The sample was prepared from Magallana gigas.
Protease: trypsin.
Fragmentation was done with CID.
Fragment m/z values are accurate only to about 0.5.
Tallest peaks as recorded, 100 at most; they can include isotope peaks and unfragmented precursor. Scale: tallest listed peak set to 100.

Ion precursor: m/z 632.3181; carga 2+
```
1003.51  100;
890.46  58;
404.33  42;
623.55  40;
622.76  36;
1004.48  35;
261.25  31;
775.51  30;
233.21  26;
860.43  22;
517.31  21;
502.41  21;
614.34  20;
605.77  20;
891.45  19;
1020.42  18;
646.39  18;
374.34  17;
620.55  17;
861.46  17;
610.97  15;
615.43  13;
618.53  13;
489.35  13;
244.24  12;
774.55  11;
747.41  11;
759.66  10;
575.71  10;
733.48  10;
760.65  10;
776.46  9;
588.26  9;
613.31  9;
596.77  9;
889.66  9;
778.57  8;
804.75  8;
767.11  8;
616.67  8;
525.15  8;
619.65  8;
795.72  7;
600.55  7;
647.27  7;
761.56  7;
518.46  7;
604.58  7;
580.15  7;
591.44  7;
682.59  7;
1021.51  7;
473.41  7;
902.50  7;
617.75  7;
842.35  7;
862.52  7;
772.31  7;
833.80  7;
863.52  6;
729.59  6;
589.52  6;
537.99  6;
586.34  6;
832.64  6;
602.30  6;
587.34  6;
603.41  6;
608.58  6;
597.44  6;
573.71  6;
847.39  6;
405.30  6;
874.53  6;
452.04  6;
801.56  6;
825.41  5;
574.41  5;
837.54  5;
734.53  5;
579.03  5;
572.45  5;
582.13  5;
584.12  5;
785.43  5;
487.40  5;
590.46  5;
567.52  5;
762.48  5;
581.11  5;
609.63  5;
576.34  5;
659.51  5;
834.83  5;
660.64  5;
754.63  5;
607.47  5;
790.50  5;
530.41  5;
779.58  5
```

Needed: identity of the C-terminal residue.
Residue: lysine (K).

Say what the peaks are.
y2 +PK (244.24); y3 +C[Carbamidomethyl] (404.33); y4 +L (517.31); y5 +E (646.39); y6 +E (775.51); y7 +D (890.46); y8 +L (1003.51); y8++ (502.41); b2 +LF (261.25); b3 +L (374.34); b4 +D (489.35); b5 +E (618.53); b6 +E (747.41); b7 +L (860.43); b8 +C[Carbamidomethyl] (1020.42); a2 (233.21); precursor-H2O++ (623.55); y3 13C (405.30); y4 13C (518.46); y5 13C (647.27); y6 13C (776.46); y7 13C (891.45); y8 13C (1004.48); b8 13C (1021.51)

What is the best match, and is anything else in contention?
LFLDEELC[Carbamidomethyl]PK
How sure: 99%

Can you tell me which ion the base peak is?
The peak at m/z 1003.51 is the ion y8, which here means the last 8 residues (LDEELCPK), charge 1+.

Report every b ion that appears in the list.
b2, b3, b4, b5, b6, b7 and b8.

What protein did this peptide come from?
Uncharacterized protein (A0A8W8KC30), residues 356 to 365.